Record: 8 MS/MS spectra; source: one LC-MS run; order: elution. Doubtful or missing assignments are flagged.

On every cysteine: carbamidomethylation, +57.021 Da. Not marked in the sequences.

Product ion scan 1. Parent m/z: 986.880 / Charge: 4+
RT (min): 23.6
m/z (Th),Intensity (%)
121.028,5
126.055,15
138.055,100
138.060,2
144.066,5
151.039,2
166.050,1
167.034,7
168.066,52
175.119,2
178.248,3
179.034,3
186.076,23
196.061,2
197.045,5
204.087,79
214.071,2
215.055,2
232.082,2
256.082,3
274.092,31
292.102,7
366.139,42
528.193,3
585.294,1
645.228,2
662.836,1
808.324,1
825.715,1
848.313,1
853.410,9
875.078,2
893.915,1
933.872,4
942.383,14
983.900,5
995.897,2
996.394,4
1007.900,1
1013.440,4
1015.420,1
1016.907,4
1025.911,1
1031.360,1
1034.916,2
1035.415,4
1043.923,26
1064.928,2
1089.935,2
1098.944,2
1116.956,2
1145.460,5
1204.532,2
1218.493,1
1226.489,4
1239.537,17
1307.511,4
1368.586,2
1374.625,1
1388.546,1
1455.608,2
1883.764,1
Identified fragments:
* 175.119 = y1
* 585.294 = y4
* 853.410 = y7
* 1013.440 = y8
* 1239.537 = y10
* 1368.586 = y11
* 1455.608 = y12
* 808.324 = y13(2+)
* 645.228 = b6
* 1031.360 = b9
* 138.055 = oxonium HexNAc fragment
* 144.066 = oxonium HexNAc fragment
* 168.066 = oxonium HexNAc-2H2O
* 186.076 = oxonium HexNAc-H2O
* 204.087 = oxonium HexNAc
* 274.092 = oxonium NeuAc-H2O
* 292.102 = oxonium NeuAc
* 366.139 = oxonium HexHexNAc
* 528.193 = oxonium Hex2HexNAc
* 942.383 = Y0(2+)
* 1043.923 = Y1(2+)
* 1116.956 = Y1+Fuc(2+)
* 1145.460 = Y2(2+)
* 1218.493 = Y2+Fuc(2+)
* 1226.489 = Y3(2+)
* 1307.511 = Y4(2+)
* 1388.546 = Y5(2+)
* 1883.764 = Y0
Putative peptide: GPN(HexNAc4Hex5Fuc1NeuAc1)CSEPECPGNCHLR picked at isotope +1 - 0.90
Mods: an N-glycan of composition HexNAc4Hex5Fuc1NeuAc1 on N3
Calculated mass: 3942.4858 Da
Intensity explained: 82%
Residues the ladder does not order: G1-N3, P7-E8, P10-N12, C13-L15

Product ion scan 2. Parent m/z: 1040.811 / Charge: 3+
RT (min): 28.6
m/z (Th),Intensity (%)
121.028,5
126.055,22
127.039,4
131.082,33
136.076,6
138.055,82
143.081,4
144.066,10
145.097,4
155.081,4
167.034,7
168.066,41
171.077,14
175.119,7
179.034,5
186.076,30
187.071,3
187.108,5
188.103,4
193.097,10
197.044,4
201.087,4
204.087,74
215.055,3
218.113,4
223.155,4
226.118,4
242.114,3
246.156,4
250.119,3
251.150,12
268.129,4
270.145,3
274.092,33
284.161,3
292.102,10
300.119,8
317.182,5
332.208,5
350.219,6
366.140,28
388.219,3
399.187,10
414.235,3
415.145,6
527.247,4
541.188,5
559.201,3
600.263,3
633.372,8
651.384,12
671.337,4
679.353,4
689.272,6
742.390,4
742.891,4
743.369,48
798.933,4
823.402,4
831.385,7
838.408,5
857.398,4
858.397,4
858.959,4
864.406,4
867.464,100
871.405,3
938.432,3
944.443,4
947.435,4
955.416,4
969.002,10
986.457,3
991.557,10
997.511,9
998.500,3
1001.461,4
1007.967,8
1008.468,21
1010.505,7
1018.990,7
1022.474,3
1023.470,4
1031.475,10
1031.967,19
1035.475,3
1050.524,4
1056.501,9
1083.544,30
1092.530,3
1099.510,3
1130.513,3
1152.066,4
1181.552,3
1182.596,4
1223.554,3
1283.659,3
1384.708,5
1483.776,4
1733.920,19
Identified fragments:
* 175.119 = y1
* 246.156 = y2
* 188.103 = y3(2+)
* 743.369 = y7
* 858.397 = y8
* 1083.544 = y10
* 1283.659 = y12
* 1384.708 = y13
* 1483.776 = y14
* 742.390 = y14(2+)
* 798.933 = y15(2+)
* 251.150 = b2
* 350.219 = b3
* 651.384 = b6
* 991.557 = b9
* 332.208 = b3-H2O
* 633.372 = b6-H2O
* 223.155 = a2
* 138.055 = oxonium HexNAc fragment
* 144.066 = oxonium HexNAc fragment
* 168.066 = oxonium HexNAc-2H2O
* 186.076 = oxonium HexNAc-H2O
* 204.087 = oxonium HexNAc
* 274.092 = oxonium NeuAc-H2O
* 292.102 = oxonium NeuAc
* 366.140 = oxonium HexHexNAc
* 867.464 = Y0(2+)
* 969.002 = Y1(2+)
* 1733.920 = Y0
* 143.081 = internal AA
* 201.087 = internal EA
* 742.891 = y14(2+) isotope
Putative peptide: HLVTTVPKDPEAAEAR with O-linked sugar of composition HexNAc3Hex3NeuAc1 (+1386.492 Da) (unlocalised) - 0.90

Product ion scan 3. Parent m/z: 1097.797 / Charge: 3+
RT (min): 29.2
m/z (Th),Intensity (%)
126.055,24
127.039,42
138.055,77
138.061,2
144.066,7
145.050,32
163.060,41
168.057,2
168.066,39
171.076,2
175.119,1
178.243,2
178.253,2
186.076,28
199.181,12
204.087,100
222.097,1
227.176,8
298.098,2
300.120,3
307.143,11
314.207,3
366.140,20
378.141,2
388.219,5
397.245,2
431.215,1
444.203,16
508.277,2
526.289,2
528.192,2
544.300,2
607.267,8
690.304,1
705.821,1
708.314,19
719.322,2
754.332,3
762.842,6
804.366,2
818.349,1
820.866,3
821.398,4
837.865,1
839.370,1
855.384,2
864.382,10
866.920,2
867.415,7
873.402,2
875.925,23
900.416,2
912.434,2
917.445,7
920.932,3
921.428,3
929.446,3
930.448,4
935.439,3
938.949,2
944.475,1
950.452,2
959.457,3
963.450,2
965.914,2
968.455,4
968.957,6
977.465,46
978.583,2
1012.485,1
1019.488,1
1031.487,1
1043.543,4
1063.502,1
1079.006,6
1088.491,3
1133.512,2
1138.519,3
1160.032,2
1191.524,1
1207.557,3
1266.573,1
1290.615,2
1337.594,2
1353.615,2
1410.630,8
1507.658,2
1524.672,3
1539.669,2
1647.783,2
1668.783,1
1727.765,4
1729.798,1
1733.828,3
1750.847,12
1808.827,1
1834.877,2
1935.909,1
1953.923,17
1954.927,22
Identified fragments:
* 307.143 = y2
* 444.203 = y3
* 607.267 = y4
* 708.314 = y5
* 821.398 = y6
* 935.439 = y7
* 1063.502 = y8
* 1207.557 = y10
* 719.322 = y12(2+)
* 1524.672 = y13
* 762.842 = y13(2+)
* 227.176 = b2
* 314.207 = b3
* 544.300 = b5
* 930.448 = b9
* 1043.543 = b10
* 690.304 = y5-H2O
* 804.366 = y6-NH3
* 1133.512 = y9-NH3
* 1507.658 = y13-NH3
* 754.332 = y13-NH3(2+)
* 397.245 = b4-H2O
* 526.289 = b5-H2O
* 912.434 = b9-H2O
* 1290.615 = b12-NH3
* 199.181 = a2
* 138.055 = oxonium HexNAc fragment
* 144.066 = oxonium HexNAc fragment
* 168.066 = oxonium HexNAc-2H2O
* 186.076 = oxonium HexNAc-H2O
* 204.087 = oxonium HexNAc
* 366.140 = oxonium HexHexNAc
* 528.192 = oxonium Hex2HexNAc
* 875.925 = Y0(2+)
* 977.465 = Y1(2+)
* 1079.006 = Y2(2+)
* 1160.032 = Y3(2+)
* 1750.847 = Y0
* 1953.923 = Y1
* 298.098 = internal HC
* 431.215 = internal LSTE
* 1954.927 = Y1 isotope
Putative peptide: LLSTEGSQN(HexNAc2Hex7)ITYHCK - 0.90
Mods: an N-glycan of composition HexNAc2Hex7 on N9
Calculated mass: 3290.3641 Da
Intensity explained: 66%
Residues the ladder does not order: T4-E5, G6-S7, C14-K15

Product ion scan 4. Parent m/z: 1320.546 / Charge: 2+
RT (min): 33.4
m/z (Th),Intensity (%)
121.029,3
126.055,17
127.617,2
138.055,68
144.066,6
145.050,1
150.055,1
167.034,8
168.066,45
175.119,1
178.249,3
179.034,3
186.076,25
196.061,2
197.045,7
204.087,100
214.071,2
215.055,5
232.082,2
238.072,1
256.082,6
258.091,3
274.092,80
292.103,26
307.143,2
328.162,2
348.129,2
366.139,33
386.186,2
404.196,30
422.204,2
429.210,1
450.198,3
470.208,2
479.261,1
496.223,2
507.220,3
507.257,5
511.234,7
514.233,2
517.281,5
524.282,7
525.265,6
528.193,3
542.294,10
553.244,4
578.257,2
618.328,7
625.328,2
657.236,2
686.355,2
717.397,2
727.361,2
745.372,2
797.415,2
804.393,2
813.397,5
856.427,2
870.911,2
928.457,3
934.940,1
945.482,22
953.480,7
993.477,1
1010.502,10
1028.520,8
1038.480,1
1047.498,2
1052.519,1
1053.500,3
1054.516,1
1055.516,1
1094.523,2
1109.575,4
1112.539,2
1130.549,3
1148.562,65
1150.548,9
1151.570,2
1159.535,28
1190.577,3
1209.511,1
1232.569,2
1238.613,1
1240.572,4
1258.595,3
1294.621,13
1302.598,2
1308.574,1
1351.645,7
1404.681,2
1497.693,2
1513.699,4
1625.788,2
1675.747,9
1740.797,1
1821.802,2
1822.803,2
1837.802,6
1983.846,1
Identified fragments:
* 307.143 = y2
* 404.196 = y3
* 517.281 = y4
* 618.328 = y5
* 717.397 = y6
* 328.162 = b4
* 429.210 = b5
* 542.294 = b6
* 386.186 = y3-H2O
* 524.282 = b6-H2O
* 525.265 = b6-NH3
* 138.055 = oxonium HexNAc fragment
* 144.066 = oxonium HexNAc fragment
* 168.066 = oxonium HexNAc-2H2O
* 186.076 = oxonium HexNAc-H2O
* 204.087 = oxonium HexNAc
* 274.092 = oxonium NeuAc-H2O
* 292.103 = oxonium NeuAc
* 366.139 = oxonium HexHexNAc
* 528.193 = oxonium Hex2HexNAc
* 657.236 = oxonium HexHexNAcNeuAc
* 945.482 = Y0
* 1148.562 = Y1
* 1294.621 = Y1+Fuc
* 1351.645 = Y2
* 1497.693 = Y2+Fuc
* 1513.699 = Y3
* 1675.747 = Y4
* 1837.802 = Y5
* 258.091 = internal PC
Putative peptide: GGN(HexNAc3Hex4Fuc1NeuAc1)VTLPCK - 0.90
Mods: an N-glycan of composition HexNAc3Hex4Fuc1NeuAc1 on N3
Calculated mass: 2639.0777 Da
Intensity explained: 72%
Residues the ladder does not order: G1-N3, C8-K9

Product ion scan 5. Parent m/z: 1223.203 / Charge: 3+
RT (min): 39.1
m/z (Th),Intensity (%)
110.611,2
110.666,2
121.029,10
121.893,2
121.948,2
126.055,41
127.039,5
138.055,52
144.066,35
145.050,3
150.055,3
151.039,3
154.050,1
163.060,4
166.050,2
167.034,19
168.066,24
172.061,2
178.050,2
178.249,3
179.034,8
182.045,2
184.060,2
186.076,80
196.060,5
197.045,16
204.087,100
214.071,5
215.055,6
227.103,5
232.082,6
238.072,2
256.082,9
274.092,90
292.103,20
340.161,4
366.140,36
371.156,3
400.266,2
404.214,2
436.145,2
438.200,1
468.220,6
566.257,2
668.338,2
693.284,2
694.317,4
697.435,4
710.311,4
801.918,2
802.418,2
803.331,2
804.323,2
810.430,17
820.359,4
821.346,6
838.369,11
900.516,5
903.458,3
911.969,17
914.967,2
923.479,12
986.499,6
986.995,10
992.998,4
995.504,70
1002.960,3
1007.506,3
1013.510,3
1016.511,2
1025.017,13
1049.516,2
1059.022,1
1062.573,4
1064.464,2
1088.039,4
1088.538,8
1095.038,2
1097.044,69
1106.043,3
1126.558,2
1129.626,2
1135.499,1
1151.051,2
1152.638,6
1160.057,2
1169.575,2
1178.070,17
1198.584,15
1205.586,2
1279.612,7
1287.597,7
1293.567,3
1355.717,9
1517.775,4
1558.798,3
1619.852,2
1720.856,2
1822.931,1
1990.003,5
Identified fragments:
* 400.266 = y3
* 697.435 = y6
* 1152.638 = y11
* 1619.852 = y15
* 810.430 = y15(2+)
* 923.479 = y17(2+)
* 371.156 = b4
* 710.311 = b7
* 838.369 = b8
* 1064.464 = b10
* 1135.499 = b11
* 1293.567 = b13
* 801.918 = y15-NH3(2+)
* 914.967 = y17-NH3(2+)
* 693.284 = b7-NH3
* 820.359 = b8-H2O
* 821.346 = b8-NH3
* 138.055 = oxonium HexNAc fragment
* 144.066 = oxonium HexNAc fragment
* 168.066 = oxonium HexNAc-2H2O
* 186.076 = oxonium HexNAc-H2O
* 204.087 = oxonium HexNAc
* 274.092 = oxonium NeuAc-H2O
* 292.103 = oxonium NeuAc
* 366.140 = oxonium HexHexNAc
* 995.504 = Y0(2+)
* 1097.044 = Y1(2+)
* 1990.003 = Y0
* 227.103 = internal PE
* 340.161 = internal PNQ
* 438.200 = internal PEPN
* 468.220 = internal PNQQ
* 566.257 = internal PEPNQ
* 694.317 = internal PEPNQQ
* 802.418 = y15-NH3(2+) isotope
Putative peptide: GSPEPNQQPEAGTPSLRPK, carrying O-linked sugar of composition HexNAc3Hex3NeuAc2 (+1677.587 Da) at an undetermined site - 0.90

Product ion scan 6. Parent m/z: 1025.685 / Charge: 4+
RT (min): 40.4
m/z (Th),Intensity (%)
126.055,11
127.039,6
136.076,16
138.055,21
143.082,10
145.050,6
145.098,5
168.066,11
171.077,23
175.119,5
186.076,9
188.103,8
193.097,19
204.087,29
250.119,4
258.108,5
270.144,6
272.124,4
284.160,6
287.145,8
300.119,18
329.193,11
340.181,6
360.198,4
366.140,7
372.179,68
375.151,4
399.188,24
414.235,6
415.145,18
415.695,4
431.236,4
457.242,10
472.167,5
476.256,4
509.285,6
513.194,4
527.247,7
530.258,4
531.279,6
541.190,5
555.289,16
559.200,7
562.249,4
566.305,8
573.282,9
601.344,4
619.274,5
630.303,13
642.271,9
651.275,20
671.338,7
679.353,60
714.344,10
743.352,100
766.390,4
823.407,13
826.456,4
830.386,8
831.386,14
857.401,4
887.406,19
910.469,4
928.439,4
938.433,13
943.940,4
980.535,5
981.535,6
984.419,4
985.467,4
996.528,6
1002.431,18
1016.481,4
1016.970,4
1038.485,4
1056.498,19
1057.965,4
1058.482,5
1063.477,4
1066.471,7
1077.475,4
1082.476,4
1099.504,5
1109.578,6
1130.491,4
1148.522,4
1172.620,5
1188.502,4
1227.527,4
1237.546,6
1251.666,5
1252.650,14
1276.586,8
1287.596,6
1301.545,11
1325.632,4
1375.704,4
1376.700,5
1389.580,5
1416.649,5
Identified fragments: -
Putative peptide: unknown

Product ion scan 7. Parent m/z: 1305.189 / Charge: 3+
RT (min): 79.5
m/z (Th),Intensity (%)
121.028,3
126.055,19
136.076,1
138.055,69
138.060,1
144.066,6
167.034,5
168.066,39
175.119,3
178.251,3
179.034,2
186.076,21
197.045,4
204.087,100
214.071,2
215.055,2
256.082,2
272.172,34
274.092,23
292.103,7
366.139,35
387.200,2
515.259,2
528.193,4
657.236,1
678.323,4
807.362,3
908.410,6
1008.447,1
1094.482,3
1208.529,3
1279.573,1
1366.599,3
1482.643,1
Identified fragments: -
Putative peptide: not identified

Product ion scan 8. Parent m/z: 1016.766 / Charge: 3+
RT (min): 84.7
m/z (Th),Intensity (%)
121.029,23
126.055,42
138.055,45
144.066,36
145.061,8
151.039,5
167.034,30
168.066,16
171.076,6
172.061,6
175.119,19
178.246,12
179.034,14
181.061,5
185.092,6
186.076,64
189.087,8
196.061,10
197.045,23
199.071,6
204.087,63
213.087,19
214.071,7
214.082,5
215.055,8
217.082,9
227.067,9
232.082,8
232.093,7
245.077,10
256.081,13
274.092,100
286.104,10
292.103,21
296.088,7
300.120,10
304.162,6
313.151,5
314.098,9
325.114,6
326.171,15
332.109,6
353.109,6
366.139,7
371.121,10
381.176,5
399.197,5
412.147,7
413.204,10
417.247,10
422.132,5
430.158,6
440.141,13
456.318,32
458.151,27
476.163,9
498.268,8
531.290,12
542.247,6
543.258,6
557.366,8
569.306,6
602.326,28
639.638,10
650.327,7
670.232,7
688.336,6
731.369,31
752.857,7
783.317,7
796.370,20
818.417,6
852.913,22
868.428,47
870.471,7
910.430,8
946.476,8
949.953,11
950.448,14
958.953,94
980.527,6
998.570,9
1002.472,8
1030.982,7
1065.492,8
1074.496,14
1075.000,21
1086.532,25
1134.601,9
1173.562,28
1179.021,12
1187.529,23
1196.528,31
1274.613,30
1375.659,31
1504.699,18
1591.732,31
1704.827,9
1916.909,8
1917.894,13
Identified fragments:
* 175.119 = y1
* 304.162 = y2
* 417.247 = y3
* 531.290 = y4
* 602.326 = y5
* 731.369 = y6
* 868.428 = y7
* 1086.532 = y9
* 1173.562 = y10
* 1274.613 = y11
* 1375.659 = y12
* 688.336 = y12(2+)
* 1504.699 = y13
* 752.857 = y13(2+)
* 1591.732 = y14
* 796.370 = y14(2+)
* 1704.827 = y15
* 852.913 = y15(2+)
* 910.430 = y16(2+)
* 1916.909 = y17
* 958.953 = y17(2+)
* 1002.472 = y18(2+)
* 1030.982 = y19(2+)
* 1074.496 = y20(2+)
* 245.077 = b2
* 332.109 = b3
* 476.163 = b5
* 949.953 = y17-H2O(2+)
* 950.448 = y17-NH3(2+)
* 1065.492 = y20-H2O(2+)
* 227.067 = b2-H2O
* 314.098 = b3-H2O
* 371.121 = b4-H2O
* 458.151 = b5-H2O
* 670.232 = b7-H2O
* 783.317 = b8-H2O
* 217.082 = a2
* 138.055 = oxonium HexNAc fragment
* 144.066 = oxonium HexNAc fragment
* 168.066 = oxonium HexNAc-2H2O
* 186.076 = oxonium HexNAc-H2O
* 204.087 = oxonium HexNAc
* 274.092 = oxonium NeuAc-H2O
* 292.103 = oxonium NeuAc
* 366.139 = oxonium HexHexNAc
* 1196.528 = Y0(2+)
* 145.061 = internal SG
* 171.076 = internal TS-H2O
* 185.092 = internal SP
* 189.087 = internal TS
* 213.087 = internal PD
* 214.082 = internal SGS-H2O
* 232.093 = internal SGS
* 300.120 = internal SPD
* 326.171 = internal PDL
* 413.204 = internal SPDL
* 542.247 = internal PDLSE
* 1075.000 = y20(2+) isotope
Putative peptide: EDSGSPDLSETTSAFHEANLER plus O-linked sugar of composition HexNAc1Hex1NeuAc1 (+656.228 Da), site not determined - 0.90

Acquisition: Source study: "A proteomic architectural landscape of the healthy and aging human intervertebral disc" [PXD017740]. Sample: Homo sapiens. Spatial proteomics of human lumbar intervertebral discs from a young and an aged cadaver, sampling 11 locations (outer and inner annulus fibrosus, nucleus pulposus and transition zone) across three disc levels to build a reference proteome and describe age-related changes. Conditions of this sample: material: intervertebral disc; extract: 4M guanidine hydrochloride extract, tryptic peptides; fraction: high pH reversed-phase fraction 2. Digestion was done with trypsin. MS/MS on Orbitrap Fusion Lumos, fragmentation by HCD.